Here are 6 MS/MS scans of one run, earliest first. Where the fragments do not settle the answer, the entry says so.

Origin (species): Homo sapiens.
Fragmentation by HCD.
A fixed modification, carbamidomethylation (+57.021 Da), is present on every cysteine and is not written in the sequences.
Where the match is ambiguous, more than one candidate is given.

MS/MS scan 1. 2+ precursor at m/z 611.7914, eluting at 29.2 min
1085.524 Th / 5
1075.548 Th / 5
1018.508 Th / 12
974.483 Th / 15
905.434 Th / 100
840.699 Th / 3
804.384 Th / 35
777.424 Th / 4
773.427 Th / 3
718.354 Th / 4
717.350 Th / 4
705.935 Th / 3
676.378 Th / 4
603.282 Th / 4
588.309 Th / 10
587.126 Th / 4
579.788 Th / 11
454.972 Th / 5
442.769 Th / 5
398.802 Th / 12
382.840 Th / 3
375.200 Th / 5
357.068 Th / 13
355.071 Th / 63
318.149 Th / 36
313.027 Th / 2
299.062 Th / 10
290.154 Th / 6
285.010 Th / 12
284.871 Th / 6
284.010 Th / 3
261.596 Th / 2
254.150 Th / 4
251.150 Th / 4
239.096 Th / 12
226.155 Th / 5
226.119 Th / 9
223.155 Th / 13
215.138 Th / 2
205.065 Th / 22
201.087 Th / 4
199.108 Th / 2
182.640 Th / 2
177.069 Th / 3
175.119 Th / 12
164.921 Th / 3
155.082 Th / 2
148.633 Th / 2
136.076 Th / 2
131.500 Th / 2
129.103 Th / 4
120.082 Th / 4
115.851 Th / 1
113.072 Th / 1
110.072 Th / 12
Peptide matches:
1. M[+15.9949]GITSENVAER [secure]
Error: +1.9 ppm
Peaks accounted for:
175.119 → y1
375.200 → y3
588.309 → y5
717.350 → y6
804.384 → y7
905.434 → y8
1018.508 → y9
1075.548 → y10
205.065 → b2
318.149 → b3
254.150 → b3-64
177.069 → a2
290.154 → a3
579.788 → prec-64^2
603.282 → prec-17^2
201.087 → internal AE
215.138 → internal IT

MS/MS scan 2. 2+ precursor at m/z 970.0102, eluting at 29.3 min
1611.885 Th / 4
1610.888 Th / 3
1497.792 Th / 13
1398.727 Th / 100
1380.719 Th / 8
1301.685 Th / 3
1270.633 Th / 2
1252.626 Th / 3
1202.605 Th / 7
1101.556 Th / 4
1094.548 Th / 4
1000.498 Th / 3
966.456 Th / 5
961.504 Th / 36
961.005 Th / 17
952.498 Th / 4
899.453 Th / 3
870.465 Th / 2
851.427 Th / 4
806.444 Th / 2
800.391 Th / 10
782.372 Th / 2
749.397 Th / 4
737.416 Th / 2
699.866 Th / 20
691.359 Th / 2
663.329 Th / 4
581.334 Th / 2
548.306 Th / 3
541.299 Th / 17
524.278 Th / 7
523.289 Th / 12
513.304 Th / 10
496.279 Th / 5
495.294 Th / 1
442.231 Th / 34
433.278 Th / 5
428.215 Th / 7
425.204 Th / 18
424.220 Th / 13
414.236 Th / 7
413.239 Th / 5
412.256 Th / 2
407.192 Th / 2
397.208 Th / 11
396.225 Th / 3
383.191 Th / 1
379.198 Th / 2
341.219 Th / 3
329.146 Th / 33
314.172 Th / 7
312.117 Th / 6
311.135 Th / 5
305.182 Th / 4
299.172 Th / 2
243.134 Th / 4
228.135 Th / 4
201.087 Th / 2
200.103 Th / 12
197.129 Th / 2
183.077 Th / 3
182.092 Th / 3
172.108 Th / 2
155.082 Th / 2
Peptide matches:
1. QAEIVPVTTTVHDDKGTK [secure]
Error: +0.0 ppm
Peaks accounted for:
305.182 → y3
433.278 → y4
548.306 → y5
663.329 → y6
800.391 → y7
899.453 → y8
1000.498 → y9
1101.556 → y10
1202.605 → y11
1398.727 → y13
699.866 → y13^2
1497.792 → y14
749.397 → y14^2
1610.888 → y15
870.465 → y16^2
200.103 → b2
329.146 → b3
442.231 → b4
541.299 → b5
737.416 → b7
1380.719 → y13-18
691.359 → y13-17^2
182.092 → b2-18
183.077 → b2-17
311.135 → b3-18
312.117 → b3-17
424.220 → b4-18
425.204 → b4-17
523.289 → b5-18
524.278 → b5-17
172.108 → a2
414.236 → a4
513.304 → a5
961.005 → prec-18^2
961.504 → prec-17^2
197.129 → internal VP
201.087 → internal AE
243.134 → internal EI
314.172 → internal AEI
413.239 → internal AEIV
1611.885 → y15 13C

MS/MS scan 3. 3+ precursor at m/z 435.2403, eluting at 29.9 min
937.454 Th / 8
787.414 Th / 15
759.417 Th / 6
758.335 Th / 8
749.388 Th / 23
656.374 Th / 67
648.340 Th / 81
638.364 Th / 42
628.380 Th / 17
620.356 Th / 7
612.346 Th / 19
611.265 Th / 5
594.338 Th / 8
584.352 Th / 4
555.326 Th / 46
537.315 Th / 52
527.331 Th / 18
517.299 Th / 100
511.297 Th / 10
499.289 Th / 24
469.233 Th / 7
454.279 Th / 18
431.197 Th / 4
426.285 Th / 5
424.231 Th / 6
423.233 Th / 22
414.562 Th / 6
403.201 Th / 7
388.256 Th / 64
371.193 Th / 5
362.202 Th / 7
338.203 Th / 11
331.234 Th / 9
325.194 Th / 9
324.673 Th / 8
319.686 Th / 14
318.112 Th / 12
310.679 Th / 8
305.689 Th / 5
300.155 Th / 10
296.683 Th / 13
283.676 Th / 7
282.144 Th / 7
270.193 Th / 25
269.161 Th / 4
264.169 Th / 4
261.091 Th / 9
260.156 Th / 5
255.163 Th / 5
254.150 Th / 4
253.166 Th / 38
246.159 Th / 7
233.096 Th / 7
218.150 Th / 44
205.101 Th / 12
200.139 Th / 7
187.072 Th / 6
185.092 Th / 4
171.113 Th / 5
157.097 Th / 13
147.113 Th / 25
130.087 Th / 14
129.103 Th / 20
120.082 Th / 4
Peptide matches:
1. IRPSTTMEGLAK [secure]
Error: +1.9 ppm
Peaks accounted for:
147.113 → y1
218.150 → y2
331.234 → y3
388.256 → y4
517.299 → y5
648.340 → y6
324.673 → y6^2
749.388 → y7
469.233 → y9^2
270.193 → b2
454.279 → b4
555.326 → b5
656.374 → b6
787.414 → b7
129.103 → y1-18
130.087 → y1-17
200.139 → y2-18
499.289 → y5-18
253.166 → b2-17
537.315 → b5-18
269.161 → b5-18^2
638.364 → b6-18
319.686 → b6-18^2
426.285 → a4
527.331 → a5
628.380 → a6
759.417 → a7
157.097 → internal PS-28
171.113 → internal GL
185.092 → internal PS
187.072 → internal EG
205.101 → internal TM-28
233.096 → internal TM
261.091 → internal ME
282.144 → internal EGL-18
300.155 → internal EGL
318.112 → internal MEG
371.193 → internal EGLA
431.197 → internal MEGL

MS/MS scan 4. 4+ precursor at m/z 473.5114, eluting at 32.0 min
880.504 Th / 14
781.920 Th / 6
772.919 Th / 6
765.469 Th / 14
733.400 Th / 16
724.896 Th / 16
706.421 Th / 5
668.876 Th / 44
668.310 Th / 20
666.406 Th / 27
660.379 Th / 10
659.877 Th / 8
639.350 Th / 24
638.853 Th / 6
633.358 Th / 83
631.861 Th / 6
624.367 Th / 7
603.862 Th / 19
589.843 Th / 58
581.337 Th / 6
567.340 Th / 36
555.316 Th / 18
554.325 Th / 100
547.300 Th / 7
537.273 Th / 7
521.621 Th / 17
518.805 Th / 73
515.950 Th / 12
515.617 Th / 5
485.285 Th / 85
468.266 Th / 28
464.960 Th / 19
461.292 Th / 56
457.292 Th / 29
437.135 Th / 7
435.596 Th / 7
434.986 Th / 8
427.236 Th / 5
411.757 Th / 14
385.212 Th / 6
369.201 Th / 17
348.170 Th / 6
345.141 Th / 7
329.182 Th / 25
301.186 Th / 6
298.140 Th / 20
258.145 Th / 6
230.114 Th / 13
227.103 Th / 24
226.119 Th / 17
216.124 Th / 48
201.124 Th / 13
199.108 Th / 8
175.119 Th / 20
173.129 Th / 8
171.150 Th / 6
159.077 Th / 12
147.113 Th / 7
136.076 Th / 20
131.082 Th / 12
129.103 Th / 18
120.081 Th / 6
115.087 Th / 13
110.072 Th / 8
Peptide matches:
1. LSGAPQ[+0.9840]ASAADVVVVHGRR [probable]
2. LSGAPQASAADVVVVHGRR via the M+1 peak [outside chance]
A deamidated peptide is hard to tell from a heavier isotope of the unmodified one.
Error: +4.9 ppm
Peaks accounted for for the first candidate:
175.119 → y1
624.367 → y5
411.757 → y7^2
461.292 → y8^2
518.805 → y9^2
554.325 → y10^2
589.843 → y11^2
633.358 → y12^2
668.876 → y13^2
733.400 → y14^2
781.920 → y15^2
521.621 → y15^3
201.124 → b2
258.145 → b3
329.182 → b4
659.877 → y13-18^2
772.919 → y15-18^2
537.273 → b6-18
173.129 → a2
301.186 → a4
131.082 → internal AS-28
159.077 → internal AS
199.108 → internal PQ[+0.9840]-28
226.119 → internal GAP
227.103 → internal PQ[+0.9840]
230.114 → internal ASA
298.140 → internal APQ[+0.9840]
345.141 → internal SAAD
385.212 → internal ADVV
110.072 → H immonium
660.379 → y13-18^2 13C

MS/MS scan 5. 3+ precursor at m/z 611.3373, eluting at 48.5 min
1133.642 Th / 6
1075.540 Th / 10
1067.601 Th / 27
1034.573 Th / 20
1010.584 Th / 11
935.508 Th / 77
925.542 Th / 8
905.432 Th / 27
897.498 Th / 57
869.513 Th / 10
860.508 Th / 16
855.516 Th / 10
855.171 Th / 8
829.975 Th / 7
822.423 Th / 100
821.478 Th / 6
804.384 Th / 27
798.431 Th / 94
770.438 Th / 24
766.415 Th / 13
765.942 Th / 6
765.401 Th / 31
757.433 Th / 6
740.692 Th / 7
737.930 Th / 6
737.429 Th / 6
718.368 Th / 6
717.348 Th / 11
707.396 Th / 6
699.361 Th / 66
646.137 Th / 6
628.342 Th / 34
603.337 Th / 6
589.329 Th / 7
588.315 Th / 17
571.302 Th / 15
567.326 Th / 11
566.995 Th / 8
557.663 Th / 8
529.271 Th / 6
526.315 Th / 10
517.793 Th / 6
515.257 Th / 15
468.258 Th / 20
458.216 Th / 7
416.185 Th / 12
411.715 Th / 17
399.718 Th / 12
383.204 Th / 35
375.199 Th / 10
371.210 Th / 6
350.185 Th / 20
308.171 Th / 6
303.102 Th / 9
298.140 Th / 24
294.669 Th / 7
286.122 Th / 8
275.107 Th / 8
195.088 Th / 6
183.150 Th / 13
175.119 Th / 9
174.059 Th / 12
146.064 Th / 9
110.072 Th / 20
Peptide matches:
1. [+42.0106]-MQRLQVVLGHLRGPAD [secure]
Error: +0.8 ppm
Peaks accounted for:
515.257 → y5
628.342 → y6
765.401 → y7
383.204 → y7^2
822.423 → y8
411.715 → y8^2
935.508 → y9
468.258 → y9^2
1034.573 → y10
517.793 → y10^2
1133.642 → y11
567.326 → y11^2
829.975 → y15^2
174.059 → b1
458.216 → b3
571.302 → b4
699.361 → b5
350.185 → b5^2
798.431 → b6
399.718 → b6^2
897.498 → b7
1010.584 → b8
1067.601 → b9
737.429 → b12^2
765.942 → b13^2
757.433 → b13-17^2
146.064 → a1
770.438 → a6
195.088 → internal GH
308.171 → internal LGH
110.072 → H immonium
737.930 → b12^2 13C

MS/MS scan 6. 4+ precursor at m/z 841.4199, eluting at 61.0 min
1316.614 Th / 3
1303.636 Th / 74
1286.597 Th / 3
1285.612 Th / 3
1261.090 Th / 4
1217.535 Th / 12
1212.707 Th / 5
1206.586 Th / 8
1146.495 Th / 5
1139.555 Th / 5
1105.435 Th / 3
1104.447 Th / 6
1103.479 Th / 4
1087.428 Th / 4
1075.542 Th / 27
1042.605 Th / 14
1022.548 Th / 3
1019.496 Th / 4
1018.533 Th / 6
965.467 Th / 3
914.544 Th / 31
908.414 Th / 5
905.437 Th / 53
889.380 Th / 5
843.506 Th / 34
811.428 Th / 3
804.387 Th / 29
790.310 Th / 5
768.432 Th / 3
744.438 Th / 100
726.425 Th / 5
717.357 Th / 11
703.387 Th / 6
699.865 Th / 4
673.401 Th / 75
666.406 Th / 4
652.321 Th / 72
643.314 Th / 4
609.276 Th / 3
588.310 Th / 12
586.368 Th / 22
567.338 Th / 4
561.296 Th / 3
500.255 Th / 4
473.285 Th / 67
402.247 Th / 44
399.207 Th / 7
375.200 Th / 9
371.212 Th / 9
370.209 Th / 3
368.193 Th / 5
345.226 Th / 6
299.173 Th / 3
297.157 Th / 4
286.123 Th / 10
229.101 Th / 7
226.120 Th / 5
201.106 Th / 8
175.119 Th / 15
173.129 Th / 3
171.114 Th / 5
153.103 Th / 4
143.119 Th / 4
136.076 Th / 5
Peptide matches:
1. N[+0.9840]ITSRLMEKEKARDCLIPMGITSENVAER [uncertain]
2. NITSRLMEKEKARDCLIPMGITSENVAER via the M+1 peak [uncertain]
A deamidated peptide is hard to tell from a heavier isotope of the unmodified one.
Peaks accounted for for the first candidate:
175.119 → y1
375.200 → y3
588.310 → y5
717.357 → y6
804.387 → y7
905.437 → y8
1075.542 → y10
1206.586 → y11
1303.636 → y12
652.321 → y12^2
1285.612 → y12-18
1286.597 → y12-17
643.314 → y12-18^2
699.865 → y13-18^2
286.123 → internal PMG
399.207 → internal IPMG
500.255 → internal PMGIT